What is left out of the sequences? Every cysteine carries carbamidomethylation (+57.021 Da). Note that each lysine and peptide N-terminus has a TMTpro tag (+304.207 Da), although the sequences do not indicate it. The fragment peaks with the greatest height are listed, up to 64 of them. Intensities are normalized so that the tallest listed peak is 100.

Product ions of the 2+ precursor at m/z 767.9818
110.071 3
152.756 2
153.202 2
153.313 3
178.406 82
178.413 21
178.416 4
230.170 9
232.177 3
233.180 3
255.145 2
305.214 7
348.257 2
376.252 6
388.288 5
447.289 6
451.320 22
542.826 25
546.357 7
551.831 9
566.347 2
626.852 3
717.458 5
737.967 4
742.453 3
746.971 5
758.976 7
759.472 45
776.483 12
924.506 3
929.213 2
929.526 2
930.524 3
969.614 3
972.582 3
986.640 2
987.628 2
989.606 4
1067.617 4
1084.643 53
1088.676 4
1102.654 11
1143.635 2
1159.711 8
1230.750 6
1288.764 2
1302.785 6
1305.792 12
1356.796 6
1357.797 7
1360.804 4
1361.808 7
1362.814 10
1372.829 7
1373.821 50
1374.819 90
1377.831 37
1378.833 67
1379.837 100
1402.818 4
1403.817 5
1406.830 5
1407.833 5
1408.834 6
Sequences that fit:
  AAVGRPLDK (confidence 99%)
Molecular formula: C56[13C]14H121N15[15N]4O18; Calculated mass: 1533.9488 Da; Precursor error: +0.2 ppm; Backbone bonds with an ion: 6 of 8; Source protein: Programmed cell death 6-interacting protein (PDCD6IP, Q8WUM4); Organism: Homo sapiens; Observed mass: 1533.949 Da
Annotated peaks:
  305.214 whole tag
  348.257 a1
  376.252 b1
  447.289 b2
  451.320 y1
  542.826 b8^2
  546.357 b3
  566.347 y2
  742.453 b5-NH3
  758.976 precursor-H2O^2
  776.483 y4
  969.614 b7
  972.582 y6-NH3
  989.606 y6
  1067.617 b8-NH3
  1084.643 b8
  1088.676 y7
  1159.711 y8

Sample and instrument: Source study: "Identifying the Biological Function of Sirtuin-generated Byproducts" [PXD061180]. The sample was obtained from Homo sapiens. Conditions of this sample: strain: HCT116; material: cell lysate; extract: soluble fraction after 48-58 °C heat gradient; multiplexed treatments: water control, O-acetyl-ADP-ribose, ADP-ribose, nicotinamide, NAD, AMP (1 mM each). Digestion was done with trypsin. The peptide ions were fragmented by HCD; the mass spectrometer was Orbitrap Fusion Lumos.